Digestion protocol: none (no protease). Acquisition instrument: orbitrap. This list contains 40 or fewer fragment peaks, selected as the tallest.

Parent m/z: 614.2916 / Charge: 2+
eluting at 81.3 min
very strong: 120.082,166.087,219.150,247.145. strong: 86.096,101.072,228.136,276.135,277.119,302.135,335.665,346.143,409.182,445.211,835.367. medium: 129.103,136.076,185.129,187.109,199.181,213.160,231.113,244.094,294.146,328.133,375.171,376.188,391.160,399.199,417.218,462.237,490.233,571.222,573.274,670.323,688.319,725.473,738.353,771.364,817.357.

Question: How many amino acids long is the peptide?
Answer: It has 10 residues.

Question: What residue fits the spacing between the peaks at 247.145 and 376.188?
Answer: Observed 129.043, residue mass 129.043, matched to glutamate (E).

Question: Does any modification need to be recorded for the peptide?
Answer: Yes. Present: oxidation on M7.

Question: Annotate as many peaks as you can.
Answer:
Imm-Q 101.07
Imm-F 120.08
y1 166.09
a2 219.15
internal VQ 228.14
internal EN 244.09
b2 247.15
y2-18 276.14
y2-17 277.12
y2 294.15
internal PTM[Oxidation]-18 328.13
internal PTM[Oxidation] 346.14
internal M[Oxidation]VQ 375.17
b3 376.19
internal FEN 391.16
internal PTM[Oxidation]V 445.21
a4 462.24
b4 490.23
internal PTM[Oxidation]VQ 573.27
b6-18 670.32
y6 738.35
b7-18 817.36
b7 835.37

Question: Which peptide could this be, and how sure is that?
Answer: VFENPTM[Oxidation]VQF, high, 99%

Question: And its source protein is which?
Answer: Heme A synthase COX15 (COX15, Q7KZN9), residues 315 to 324.

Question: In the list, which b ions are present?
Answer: b2, b3, b4 and b7.

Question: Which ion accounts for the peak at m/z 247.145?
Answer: m/z 247.145 represents b2, namely the first 2 residues (VF), charge 1+.

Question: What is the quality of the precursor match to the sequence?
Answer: By calculation the m/z is 614.2894, which means an error of +3.7 ppm.